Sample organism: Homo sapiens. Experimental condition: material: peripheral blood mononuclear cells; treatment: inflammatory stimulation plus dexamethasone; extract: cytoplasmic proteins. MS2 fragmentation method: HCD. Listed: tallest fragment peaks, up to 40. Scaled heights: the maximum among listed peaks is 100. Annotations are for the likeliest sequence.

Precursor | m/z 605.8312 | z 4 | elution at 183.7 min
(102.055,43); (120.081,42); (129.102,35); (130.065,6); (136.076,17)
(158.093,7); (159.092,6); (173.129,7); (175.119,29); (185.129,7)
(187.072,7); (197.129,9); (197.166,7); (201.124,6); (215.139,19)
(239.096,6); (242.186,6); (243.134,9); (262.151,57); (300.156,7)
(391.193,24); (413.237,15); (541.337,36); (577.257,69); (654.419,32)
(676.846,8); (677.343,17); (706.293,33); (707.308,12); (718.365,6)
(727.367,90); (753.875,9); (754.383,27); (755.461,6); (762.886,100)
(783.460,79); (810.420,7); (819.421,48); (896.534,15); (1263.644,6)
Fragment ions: 102.06 Imm-E, 136.08 Imm-Y, 158.09 y1-NH3, 175.12 y1, 185.13 internal LA, 187.07 internal EG, 197.13 internal TL-H2O, 215.14 internal TL, 242.19 b2, 243.13 internal LE, 262.15 y2, 300.16 internal ALD, 391.19 y3, 413.24 internal LALD, 541.34 b5, 577.26 y5, 654.42 b6, 676.85 y11++, 706.29 y6, 718.37 y12-H2O++, 727.37 y12++, 753.88 y13-H2O++, 755.46 a7, 762.89 y13++, 783.46 b7, 810.42 y14-H2O++, 819.42 y14++
Leading candidate: KLALDLEIATYRTLLEGEESR
Match confidence: confident
Mods: none
Calculated mass: 2419.2959 Da
Source protein: Keratin, type II cytoskeletal 1 (KRT1, P04264)
Protein positions: 472-492
Protein's organism: Homo sapiens
Measured neutral mass: 2419.296 Da